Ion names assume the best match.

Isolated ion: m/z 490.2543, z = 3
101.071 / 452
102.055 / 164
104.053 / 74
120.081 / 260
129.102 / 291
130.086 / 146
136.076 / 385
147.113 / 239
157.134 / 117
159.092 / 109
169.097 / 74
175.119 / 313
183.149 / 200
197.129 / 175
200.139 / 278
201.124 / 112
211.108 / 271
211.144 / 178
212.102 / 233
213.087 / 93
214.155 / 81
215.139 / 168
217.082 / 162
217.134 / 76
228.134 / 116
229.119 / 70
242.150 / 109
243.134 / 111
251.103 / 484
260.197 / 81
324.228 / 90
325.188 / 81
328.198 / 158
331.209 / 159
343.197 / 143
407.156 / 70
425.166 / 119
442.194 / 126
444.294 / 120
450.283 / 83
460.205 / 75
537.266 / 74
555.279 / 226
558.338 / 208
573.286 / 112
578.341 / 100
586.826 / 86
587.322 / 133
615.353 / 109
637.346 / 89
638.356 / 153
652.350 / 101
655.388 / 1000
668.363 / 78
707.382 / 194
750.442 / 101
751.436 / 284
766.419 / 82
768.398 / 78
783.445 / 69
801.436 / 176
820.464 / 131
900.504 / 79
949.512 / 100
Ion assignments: 101.071 imm Q, 102.055 imm E, 120.081 imm F, 136.076 imm Y, 175.119 y1, 217.134 y3-NH3²⁺, 251.103 a2, 407.156 b3, 450.283 y3, 578.341 y4, 586.826 y9-H2O²⁺, 587.322 y9-NH3²⁺, 668.363 y10-H2O²⁺, 707.382 y5, 820.464 y6, 949.512 y7
Putative peptide: DYQLEIEQFKR
Match probability: 99%
Intensity explained: 29%; Order not shown by the fragments: D1-Q3, F9-K10

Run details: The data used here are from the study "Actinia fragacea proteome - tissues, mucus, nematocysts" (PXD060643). Species sampled: Actinia fragacea. Proteolysis was carried out with trypsin. The measurements used Q Exactive HF as the mass spectrometer and HCD for fragmentation.